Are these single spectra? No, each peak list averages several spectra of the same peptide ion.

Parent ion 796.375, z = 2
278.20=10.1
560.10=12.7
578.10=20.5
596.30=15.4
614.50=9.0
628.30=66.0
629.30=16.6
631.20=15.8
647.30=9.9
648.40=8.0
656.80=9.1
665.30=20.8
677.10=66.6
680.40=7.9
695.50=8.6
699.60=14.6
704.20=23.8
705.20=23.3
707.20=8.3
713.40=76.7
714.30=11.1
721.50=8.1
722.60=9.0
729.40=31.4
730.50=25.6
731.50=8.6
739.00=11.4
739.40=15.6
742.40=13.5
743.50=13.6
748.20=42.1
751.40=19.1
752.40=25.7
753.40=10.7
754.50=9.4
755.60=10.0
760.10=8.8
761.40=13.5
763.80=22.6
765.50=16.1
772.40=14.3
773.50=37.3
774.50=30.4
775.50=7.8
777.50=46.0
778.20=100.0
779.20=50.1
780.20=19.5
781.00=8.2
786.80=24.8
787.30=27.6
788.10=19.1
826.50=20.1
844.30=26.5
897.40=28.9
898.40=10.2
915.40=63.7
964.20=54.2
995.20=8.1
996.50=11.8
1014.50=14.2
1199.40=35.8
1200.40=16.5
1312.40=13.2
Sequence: Q[-17.0265]SFTMVADTPENLR (strong)
Modified residues: cyclisation to pyroglutamate on Q1
Organism: Rattus norvegicus
Peak labels: 560.10 b5-H2O, 578.10 b5, 628.30 y5, 629.30 y5 isotope, 677.10 b6, 729.40 y6, 748.20 b7, 787.30 parent-H2O++, 844.30 y7, 897.40 y8-H2O, 898.40 y8-H2O isotope, 915.40 y8, 964.20 b9, 996.50 y9-H2O, 1014.50 y9

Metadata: The analysed material came from Rattus norvegicus. Frag. method: CID. The fragment scans are low resolution (about ±0.5 m/z).